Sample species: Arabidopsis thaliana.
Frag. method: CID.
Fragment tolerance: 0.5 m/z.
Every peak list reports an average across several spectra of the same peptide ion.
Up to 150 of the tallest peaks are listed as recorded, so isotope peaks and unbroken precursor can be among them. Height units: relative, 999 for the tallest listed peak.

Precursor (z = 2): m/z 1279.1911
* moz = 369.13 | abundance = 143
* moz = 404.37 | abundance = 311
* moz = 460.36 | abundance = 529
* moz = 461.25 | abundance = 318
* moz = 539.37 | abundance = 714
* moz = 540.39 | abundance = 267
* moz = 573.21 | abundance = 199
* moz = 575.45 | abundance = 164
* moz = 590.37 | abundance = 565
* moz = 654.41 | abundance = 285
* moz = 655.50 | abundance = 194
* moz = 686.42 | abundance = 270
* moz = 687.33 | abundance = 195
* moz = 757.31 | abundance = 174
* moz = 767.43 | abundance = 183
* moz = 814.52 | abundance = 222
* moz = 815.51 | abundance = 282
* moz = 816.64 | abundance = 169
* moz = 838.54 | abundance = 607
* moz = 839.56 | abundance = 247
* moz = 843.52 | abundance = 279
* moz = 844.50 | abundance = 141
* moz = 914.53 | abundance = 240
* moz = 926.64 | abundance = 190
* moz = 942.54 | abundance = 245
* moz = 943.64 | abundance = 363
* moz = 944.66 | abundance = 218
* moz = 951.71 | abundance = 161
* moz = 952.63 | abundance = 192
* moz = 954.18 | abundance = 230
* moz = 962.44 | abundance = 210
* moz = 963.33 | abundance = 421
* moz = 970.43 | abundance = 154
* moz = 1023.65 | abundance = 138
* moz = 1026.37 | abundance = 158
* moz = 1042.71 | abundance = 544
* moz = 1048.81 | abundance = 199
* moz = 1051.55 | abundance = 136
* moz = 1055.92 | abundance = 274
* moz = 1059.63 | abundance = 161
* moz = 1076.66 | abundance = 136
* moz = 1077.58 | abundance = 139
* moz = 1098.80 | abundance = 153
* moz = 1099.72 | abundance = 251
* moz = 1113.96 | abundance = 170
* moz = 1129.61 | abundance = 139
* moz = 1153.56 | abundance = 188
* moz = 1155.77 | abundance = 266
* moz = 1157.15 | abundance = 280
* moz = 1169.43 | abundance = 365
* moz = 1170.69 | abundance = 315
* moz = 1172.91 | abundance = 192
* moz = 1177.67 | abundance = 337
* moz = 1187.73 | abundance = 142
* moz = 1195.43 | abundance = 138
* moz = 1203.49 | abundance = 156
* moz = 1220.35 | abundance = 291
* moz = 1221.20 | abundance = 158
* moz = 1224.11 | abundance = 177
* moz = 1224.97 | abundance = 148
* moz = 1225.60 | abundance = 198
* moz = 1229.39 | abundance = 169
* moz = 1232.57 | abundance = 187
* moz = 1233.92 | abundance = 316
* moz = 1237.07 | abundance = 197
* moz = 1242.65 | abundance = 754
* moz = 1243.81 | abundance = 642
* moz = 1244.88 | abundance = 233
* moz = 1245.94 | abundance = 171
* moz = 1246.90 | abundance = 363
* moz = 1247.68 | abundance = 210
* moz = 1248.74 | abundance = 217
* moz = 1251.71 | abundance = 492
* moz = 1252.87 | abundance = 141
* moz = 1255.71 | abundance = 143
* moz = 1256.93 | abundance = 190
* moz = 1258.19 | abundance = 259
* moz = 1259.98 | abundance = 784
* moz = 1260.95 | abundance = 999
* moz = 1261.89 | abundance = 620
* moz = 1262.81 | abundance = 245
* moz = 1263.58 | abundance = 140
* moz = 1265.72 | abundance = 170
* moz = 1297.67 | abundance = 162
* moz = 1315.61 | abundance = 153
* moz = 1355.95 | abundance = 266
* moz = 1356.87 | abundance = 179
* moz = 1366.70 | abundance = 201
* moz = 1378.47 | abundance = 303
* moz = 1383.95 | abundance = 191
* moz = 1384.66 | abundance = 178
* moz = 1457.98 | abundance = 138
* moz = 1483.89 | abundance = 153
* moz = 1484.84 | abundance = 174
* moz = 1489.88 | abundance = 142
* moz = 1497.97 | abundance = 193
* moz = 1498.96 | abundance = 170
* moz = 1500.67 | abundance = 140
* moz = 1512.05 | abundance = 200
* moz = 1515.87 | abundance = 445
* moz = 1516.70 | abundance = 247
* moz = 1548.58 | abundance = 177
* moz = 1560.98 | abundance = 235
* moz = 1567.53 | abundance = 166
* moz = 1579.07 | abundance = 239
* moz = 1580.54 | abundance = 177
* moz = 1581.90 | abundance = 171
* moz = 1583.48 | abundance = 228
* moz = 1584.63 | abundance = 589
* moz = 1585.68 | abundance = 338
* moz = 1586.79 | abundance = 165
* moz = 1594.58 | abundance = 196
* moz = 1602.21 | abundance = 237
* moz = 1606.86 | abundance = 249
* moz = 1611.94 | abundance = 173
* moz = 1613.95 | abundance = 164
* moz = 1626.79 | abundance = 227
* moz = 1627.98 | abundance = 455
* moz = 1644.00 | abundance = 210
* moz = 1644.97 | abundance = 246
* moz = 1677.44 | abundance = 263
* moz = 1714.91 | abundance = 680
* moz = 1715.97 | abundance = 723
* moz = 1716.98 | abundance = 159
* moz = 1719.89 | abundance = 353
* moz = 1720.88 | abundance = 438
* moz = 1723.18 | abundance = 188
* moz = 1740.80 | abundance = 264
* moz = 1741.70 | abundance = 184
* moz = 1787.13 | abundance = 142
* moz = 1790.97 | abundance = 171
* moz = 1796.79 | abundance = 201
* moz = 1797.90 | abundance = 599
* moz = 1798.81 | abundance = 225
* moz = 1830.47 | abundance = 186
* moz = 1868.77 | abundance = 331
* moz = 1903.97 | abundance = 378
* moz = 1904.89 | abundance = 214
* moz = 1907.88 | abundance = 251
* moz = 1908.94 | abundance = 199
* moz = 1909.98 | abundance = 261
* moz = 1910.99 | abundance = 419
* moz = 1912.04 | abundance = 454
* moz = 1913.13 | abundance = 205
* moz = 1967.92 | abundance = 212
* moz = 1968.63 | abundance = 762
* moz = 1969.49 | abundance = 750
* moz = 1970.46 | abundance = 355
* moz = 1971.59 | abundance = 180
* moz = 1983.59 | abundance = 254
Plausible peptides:
  [iTRAQ8plex]-VGEGPVAQC[Carbamidomethyl]ISGFIALDVAPPR	secure
Formula: C107[13C]7H185N30[15N]O33S | Bond coverage: 15 of 21 | Protein's organism: Arabidopsis thaliana
Marked peaks: 369.13 (y3); 539.37 (y5); 654.41 (y6); 767.43 (y7); 838.54 (y8); 951.71 (y9); 1098.80 (y10); 1155.77 (y11); 1242.65 (y12); 1515.87 (y14); 1644.00 (y15); 1714.91 (y16); 1910.99 (y18); 1967.92 (y19); 1077.58 (y21^2); 404.37 (b1); 590.37 (b3); 843.52 (b6); 914.53 (b7); 1042.71 (b8); 1315.61 (b10); 1606.86 (b13); 1719.89 (b14); 1790.97 (b15); 1903.97 (b16); 1297.67 (b10-H2O); 1384.66 (b11-H2O); 815.51 (a6); 540.39 (y5 iso1); 839.56 (y8 iso1); 844.50 (b6 iso1); 1243.81 (y12 iso1); 1516.70 (y14 iso1); 1644.97 (y15 iso1); 1715.97 (y16 iso1); 1720.88 (b14 iso1); 1904.89 (b16 iso1); 1912.04 (y18 iso1)